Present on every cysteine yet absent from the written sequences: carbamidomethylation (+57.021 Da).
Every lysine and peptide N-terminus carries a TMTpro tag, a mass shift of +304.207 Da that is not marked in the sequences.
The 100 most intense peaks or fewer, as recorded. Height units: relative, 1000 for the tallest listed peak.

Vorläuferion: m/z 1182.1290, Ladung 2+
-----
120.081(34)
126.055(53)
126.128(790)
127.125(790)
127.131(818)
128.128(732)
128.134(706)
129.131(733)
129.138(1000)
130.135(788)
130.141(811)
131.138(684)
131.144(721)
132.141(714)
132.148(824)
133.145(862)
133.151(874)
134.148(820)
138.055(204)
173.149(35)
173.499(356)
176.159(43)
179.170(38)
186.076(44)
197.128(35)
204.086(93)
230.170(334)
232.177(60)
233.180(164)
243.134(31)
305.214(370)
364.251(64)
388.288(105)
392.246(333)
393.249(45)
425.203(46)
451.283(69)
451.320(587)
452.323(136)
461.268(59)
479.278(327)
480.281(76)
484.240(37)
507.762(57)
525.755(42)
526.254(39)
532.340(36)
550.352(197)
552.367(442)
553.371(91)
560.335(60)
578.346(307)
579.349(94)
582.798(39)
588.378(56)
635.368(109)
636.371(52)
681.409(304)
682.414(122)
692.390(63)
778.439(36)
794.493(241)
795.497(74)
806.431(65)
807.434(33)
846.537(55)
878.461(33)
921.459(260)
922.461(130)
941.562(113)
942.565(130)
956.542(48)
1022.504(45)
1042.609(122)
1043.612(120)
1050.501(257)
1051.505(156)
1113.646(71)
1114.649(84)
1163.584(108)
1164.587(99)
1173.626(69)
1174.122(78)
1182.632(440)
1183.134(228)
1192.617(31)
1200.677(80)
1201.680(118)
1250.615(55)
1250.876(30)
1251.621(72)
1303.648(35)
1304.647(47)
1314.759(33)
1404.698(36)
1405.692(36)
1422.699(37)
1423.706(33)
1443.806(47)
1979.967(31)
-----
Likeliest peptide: SSVGGNDELSATFLETK (almost certain)
Theoretical neutral mass: 2362.2513 Da | Error: -3.3 ppm | Backbone bonds with an ion: 16 of 16 | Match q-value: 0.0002
Peak assignments: [(451.320, "y1"), (552.367, "y2"), (681.409, "y3"), (794.493, "y4"), (941.562, "y5"), (1042.609, "y6"), (1113.646, "y7"), (1200.677, "y8"), (392.246, "b1"), (479.278, "b2"), (578.346, "b3"), (635.368, "b4"), (692.390, "b5"), (806.431, "b6"), (921.459, "b7"), (1050.501, "b8"), (1163.584, "b9"), (1250.615, "b10"), (1422.699, "b12"), (461.268, "b2-H2O"), (560.335, "b3-H2O"), (1303.648, "b11-H2O"), (1404.698, "b12-H2O"), (364.251, "a1"), (451.283, "a2"), (550.352, "a3"), (778.439, "a6"), (1022.504, "a8"), (1173.626, "precursor-NH3²⁺"), (243.134, "internal EL"), (120.081, "immonium F"), (305.214, "cleaved tag"), (126.128, "tag reporter"), (127.125, "tag reporter"), (127.131, "tag reporter"), (128.128, "tag reporter"), (128.134, "tag reporter"), (129.131, "tag reporter"), (129.138, "tag reporter"), (130.135, "tag reporter"), (130.141, "tag reporter"), (131.138, "tag reporter"), (131.144, "tag reporter"), (132.141, "tag reporter"), (132.148, "tag reporter"), (133.145, "tag reporter"), (133.151, "tag reporter"), (134.148, "tag reporter"), (393.249, "b1 isotope"), (452.323, "y1 isotope"), (480.281, "b2 isotope"), (553.371, "y2 isotope"), (579.349, "b3 isotope"), (636.371, "b4 isotope"), (682.414, "y3 isotope"), (795.497, "y4 isotope"), (807.434, "b6 isotope"), (922.461, "b7 isotope"), (942.565, "y5 isotope"), (1043.612, "y6 isotope"), (1051.505, "b8 isotope"), (1114.649, "y7 isotope"), (1164.587, "b9 isotope"), (1174.122, "precursor-NH3²⁺ isotope"), (1201.680, "y8 isotope"), (1251.621, "b10 isotope"), (1304.647, "b11-H2O isotope"), (1405.692, "b12-H2O isotope"), (1423.706, "b12 isotope")]

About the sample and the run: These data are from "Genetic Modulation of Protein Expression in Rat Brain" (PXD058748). The sample is from Rattus norvegicus. Sample conditions: material: whole brain. Proteins were proteolysed with trypsin. Spectra were recorded on Orbitrap Fusion using HCD fragmentation.